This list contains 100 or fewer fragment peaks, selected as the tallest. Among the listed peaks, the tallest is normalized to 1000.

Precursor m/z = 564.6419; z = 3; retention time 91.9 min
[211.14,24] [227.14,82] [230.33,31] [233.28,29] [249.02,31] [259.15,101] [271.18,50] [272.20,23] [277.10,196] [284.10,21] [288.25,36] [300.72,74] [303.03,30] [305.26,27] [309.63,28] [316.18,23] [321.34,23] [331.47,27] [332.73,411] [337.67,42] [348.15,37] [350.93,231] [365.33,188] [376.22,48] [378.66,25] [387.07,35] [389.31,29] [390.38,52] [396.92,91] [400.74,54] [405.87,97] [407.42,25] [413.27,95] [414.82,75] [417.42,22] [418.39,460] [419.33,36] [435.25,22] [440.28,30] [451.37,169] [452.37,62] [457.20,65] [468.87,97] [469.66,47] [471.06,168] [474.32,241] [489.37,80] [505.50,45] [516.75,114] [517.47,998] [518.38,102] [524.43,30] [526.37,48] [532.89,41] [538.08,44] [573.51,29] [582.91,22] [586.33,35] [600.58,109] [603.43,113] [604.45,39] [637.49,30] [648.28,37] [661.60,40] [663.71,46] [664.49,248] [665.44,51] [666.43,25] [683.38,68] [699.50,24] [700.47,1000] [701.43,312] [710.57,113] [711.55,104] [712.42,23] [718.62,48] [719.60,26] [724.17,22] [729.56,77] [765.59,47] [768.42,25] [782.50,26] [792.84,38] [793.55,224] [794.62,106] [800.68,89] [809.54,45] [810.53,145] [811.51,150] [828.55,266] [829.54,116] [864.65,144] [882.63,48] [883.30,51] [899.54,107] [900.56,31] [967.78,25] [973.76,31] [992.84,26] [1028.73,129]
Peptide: [+304.2071]-LVM[+15.9949]EAQPEWLR
Confidence: confident
Competing matches: nothing close
Elemental formula: C70[13C]7H123N17[15N]2O21S
Precursor mass error: +0.1 ppm
Matched intensity: 61%
Protein: Protein bicaudal D homolog 2 (BICD2, Q8TD16)
Residues: 13-23
Taxon: Homo sapiens
Neutral mass: 1690.904 Da
Order not shown by the fragments: L10-R11
What each peak is: y2 at 288.25; y3 at 474.32; y4 at 603.43; y5 at 700.47; y5^2 at 350.93; y6 at 828.55; y6^2 at 414.82; y7 at 899.54; y8 at 1028.73; b1 at 418.39; b2 at 517.47; b3 at 664.49; b3^2 at 332.73; b4 at 793.55; b5 at 864.65; y6-H2O at 810.53; y6-NH3 at 811.51; y6-H2O^2 at 405.87; a1 at 390.38; a2 at 489.37; b1 isotope at 419.33; b2 isotope at 518.38; y4 isotope at 604.45; b3 isotope at 665.44; y5 isotope at 701.43; b4 isotope at 794.62; y6 isotope at 829.54; y7 isotope at 900.56

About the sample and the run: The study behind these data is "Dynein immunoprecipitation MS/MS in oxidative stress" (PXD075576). In terms of species, the sample is from Homo sapiens. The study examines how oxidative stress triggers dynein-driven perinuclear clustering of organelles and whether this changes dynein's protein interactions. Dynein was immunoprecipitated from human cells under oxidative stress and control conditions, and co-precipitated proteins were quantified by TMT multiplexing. The proteins were cleaved with trypsin. Which instrument and fragmentation? Orbitrap Eclipse and HCD. Low-resolution MS/MS; allow 0.5 m/z on fragment masses.